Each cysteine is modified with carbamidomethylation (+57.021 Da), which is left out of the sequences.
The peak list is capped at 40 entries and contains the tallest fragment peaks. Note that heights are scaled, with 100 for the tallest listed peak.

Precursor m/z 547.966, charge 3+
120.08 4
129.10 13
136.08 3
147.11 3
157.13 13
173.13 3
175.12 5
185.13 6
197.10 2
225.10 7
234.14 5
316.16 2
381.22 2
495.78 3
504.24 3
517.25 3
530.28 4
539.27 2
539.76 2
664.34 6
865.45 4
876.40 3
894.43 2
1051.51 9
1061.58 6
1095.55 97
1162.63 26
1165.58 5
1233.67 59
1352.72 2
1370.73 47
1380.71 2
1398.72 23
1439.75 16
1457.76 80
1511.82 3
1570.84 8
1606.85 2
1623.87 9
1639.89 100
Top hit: ALSHATAGLRPAASYR (high)
Modifications: none | Chemical formula: C71H116N24O21 | Share of listed intensity explained: 49% | Cleavages seen: 9 of 15 | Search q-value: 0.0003 | Order not shown by the fragments: G8-R10, P11-Y15
Ions assigned: 175.12 y(1), 664.34 y(6), 495.78 y(9) 2+, 1061.58 y(10), 1162.63 y(11), 1233.67 y(12), 1370.73 y(13), 1457.76 y(14), 1570.84 y(15), 185.13 b(2), 1352.72 y(13)-H2O, 1439.75 y(14)-H2O, 157.13 a(2), 197.10 SH-CO internal, 225.10 SH internal, 136.08 imm Y

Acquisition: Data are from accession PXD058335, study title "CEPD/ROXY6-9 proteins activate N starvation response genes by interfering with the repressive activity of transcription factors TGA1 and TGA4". The sample was prepared from Arabidopsis thaliana. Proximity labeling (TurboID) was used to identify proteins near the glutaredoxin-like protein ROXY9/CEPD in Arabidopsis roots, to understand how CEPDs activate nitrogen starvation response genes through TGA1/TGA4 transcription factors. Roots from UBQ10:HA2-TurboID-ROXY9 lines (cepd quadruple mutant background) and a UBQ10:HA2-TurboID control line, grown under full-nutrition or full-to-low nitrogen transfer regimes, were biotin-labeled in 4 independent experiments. The sample: strain: Col-0; material: root; treatment: biotin 150 µM, 1 h; extract: streptavidin pull-down of biotinylated proteins. Proteolysis: trypsin. Data were collected on Q Exactive HF. Charge deconvolution was applied to those fragments whose charge was readable.